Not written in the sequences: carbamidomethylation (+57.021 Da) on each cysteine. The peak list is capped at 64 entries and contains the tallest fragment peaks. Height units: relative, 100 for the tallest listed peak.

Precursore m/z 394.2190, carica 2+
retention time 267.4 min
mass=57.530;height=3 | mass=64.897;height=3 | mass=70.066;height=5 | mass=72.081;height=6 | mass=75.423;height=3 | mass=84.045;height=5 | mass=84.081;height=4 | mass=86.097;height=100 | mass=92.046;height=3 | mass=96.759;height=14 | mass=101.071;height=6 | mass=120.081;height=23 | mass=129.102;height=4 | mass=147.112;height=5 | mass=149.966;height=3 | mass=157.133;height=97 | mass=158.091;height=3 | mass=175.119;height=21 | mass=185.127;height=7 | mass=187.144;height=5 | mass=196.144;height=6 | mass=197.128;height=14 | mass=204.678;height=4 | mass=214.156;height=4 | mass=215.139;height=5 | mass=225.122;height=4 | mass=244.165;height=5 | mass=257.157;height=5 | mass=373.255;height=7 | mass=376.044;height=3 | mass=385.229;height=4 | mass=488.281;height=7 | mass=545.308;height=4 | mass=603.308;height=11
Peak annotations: [(175.119, "y1 +R"), (373.255, "y3 +VV"), (488.281, "y4 +D"), (603.308, "y5 +D"), (185.127, "b2 +AI"), (158.091, "y1-NH3"), (257.157, "y2-NH3"), (157.133, "a2"), (72.081, "immonium V"), (86.097, "immonium L/I")]
Plausible peptides:
* AIDDVVR 90%
PTMs: none
Theoretical neutral mass: 786.4236 Da
Mass error: -0.2 ppm
Share of listed intensity explained: 66%
Protein: Aspartate aminotransferase (TRIADDRAFT_51058, B3SB31)
Location: 399-405

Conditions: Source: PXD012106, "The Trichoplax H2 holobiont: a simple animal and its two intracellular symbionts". The biological source of the sample is Trichoplax sp. H2. The sample: material: whole animals. The digesting enzyme was trypsin. Instrument: Q Exactive; fragmentation: HCD.